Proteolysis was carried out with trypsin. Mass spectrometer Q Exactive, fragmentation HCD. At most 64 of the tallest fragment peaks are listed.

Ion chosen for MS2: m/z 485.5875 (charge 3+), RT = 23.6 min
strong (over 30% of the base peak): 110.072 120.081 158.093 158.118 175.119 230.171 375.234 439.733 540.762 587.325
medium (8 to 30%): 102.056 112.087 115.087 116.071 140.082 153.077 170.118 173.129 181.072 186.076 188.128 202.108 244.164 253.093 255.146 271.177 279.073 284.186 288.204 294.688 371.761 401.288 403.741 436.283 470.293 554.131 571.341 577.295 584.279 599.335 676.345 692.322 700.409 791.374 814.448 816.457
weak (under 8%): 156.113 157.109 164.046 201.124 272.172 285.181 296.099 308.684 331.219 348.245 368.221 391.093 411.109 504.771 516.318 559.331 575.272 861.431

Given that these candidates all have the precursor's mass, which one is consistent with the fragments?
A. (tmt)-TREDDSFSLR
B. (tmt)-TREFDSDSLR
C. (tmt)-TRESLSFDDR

Final answer: B, (tmt)-TREFDSDSLR. Looking at matched b and y ions, we get 8 for A, 11 for B and 4 for C.

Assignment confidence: secure
Identified fragments: 102.06 immonium E; 112.09 immonium R-NH3; 120.08 immonium F; 157.11 y1-H2O; 158.09 y1-NH3; 173.13 SL-CO internal; 175.12 y1; 201.12 SL internal; 230.17 intact tag; 244.16 b2^2; 271.18 y2-NH3; 288.20 y2; 308.68 b3^2; 331.22 b1; 375.23 y3; 439.73 b5^2; 470.29 b2-NH3; 540.76 b7^2; 575.27 b8-H2O^2; 577.30 y5; 584.28 b8^2; 599.34 b3-NH3; 692.32 y6; 861.43 b5-NH3